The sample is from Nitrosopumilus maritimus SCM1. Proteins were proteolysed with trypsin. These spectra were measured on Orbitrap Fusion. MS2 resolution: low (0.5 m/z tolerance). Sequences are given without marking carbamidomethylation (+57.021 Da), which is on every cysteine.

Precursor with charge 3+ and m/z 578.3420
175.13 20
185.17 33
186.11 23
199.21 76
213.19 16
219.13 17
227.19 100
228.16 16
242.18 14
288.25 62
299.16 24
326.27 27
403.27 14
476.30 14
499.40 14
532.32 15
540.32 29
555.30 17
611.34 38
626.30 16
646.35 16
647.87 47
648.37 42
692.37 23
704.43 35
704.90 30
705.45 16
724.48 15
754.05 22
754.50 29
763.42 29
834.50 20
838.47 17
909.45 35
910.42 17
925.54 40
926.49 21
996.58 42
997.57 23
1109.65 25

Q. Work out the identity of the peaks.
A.
y1 +R 175.13
y2 +I 288.25
y3 +D 403.27
y4 +H 540.32
y5 +A 611.34
y6 +I 724.48
y7 +N 838.47
y8 +S 925.54
y9 +A 996.58
y10 +L 1109.65
y10++ 555.30
y12++ +GQ 647.87
y13++ +I 704.43
y14++ +V 754.05
b2 +LL 227.19
b3 +V 326.27
a2 199.21
y8 isotope 926.49
y9 isotope 997.57

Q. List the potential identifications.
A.
- LLVIGQLASNIAHDIR: almost certain

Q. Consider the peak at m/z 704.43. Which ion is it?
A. Identity of m/z 704.43: y13++ - the last 13 residues (IGQLASNIAHDIR), charge 2+.

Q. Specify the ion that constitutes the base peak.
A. m/z 227.19 is due to b2, that is, the first 2 residues (LL), charge 1+.